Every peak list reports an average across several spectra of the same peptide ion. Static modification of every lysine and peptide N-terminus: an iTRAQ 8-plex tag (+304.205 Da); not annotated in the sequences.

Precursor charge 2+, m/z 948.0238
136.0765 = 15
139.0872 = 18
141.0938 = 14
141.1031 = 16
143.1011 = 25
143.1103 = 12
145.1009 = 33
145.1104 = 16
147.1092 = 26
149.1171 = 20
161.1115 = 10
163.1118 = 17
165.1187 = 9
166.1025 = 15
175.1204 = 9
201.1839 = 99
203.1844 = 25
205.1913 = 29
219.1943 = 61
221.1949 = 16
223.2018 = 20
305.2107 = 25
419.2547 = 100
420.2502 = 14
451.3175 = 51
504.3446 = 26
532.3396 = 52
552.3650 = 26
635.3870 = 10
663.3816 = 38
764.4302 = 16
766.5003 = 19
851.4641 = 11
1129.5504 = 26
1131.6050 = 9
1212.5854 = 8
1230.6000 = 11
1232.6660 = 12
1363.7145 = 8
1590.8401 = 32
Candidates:
1. NLMTSYDTLTK | very high
Modifications: only the fixed ones
Molecular formula: C69[13C]14H139N19[15N]2O26S
Theoretical neutral mass: 1894.0331 Da
Explained intensity: 45%
Bond coverage: 9 of 10
Protein match: Probable hydrolase YcaC (ycaC, P21367)
Taxon: Escherichia coli
Order not shown by the fragments: Y6-D7
Annotation:
* 451.3175 = y1
* 552.3650 = y2
* 766.5003 = y4
* 1232.6660 = y8
* 1363.7145 = y9
* 419.2547 = b1
* 532.3396 = b2
* 663.3816 = b3
* 764.4302 = b4
* 851.4641 = b5
* 1129.5504 = b7
* 1230.6000 = b8
* 1212.5854 = b8-H2O
* 504.3446 = a2
* 635.3870 = a3
* 136.0765 = Y immonium
* 305.2107 = whole tag

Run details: The sample was taken from Escherichia coli. Note that fragmentation was by HCD.